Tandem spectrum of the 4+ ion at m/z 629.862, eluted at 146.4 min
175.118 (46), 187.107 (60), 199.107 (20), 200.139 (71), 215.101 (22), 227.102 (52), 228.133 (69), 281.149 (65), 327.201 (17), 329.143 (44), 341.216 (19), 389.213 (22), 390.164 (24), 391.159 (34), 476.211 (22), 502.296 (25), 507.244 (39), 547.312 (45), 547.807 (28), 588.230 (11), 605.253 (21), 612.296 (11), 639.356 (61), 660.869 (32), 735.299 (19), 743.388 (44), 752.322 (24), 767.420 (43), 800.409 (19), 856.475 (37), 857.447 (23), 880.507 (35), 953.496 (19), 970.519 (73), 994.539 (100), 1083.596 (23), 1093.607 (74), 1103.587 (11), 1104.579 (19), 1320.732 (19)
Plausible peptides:
1. GLTDKDLINILNIVNLQHIVDR (99%)
Theoretical neutral mass: 2515.4122 Da
Backbone bonds with an ion: 12 of 21
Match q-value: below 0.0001
Observed mass: 2515.419 Da
Fragment annotation: 175.118 = y1, 187.107 = internal VD-CO, 200.139 = internal IN-CO, 215.101 = internal VD, 228.133 = internal IN, 327.201 = internal NIV, 341.216 = internal LIN, 389.213 = y3, 502.296 = y4, 547.312 = y9²⁺, 612.296 = b6-H2O, 639.356 = y5, 660.869 = y11²⁺, 743.388 = b7, 767.420 = y6, 856.475 = b8, 953.496 = b9-NH3, 970.519 = b9, 994.539 = y8, 1083.596 = b10, 1093.607 = y9, 1320.732 = y11

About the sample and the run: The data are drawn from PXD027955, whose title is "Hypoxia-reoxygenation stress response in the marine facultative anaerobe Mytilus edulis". Species: Mytilus edulis. Recorded for this sample: material: digestive gland mitochondria; extract: phosphoprotein enrichment; treatment: normoxic control. Proteins were subjected to digestion with trypsin. Instrument of acquisition: Q Exactive.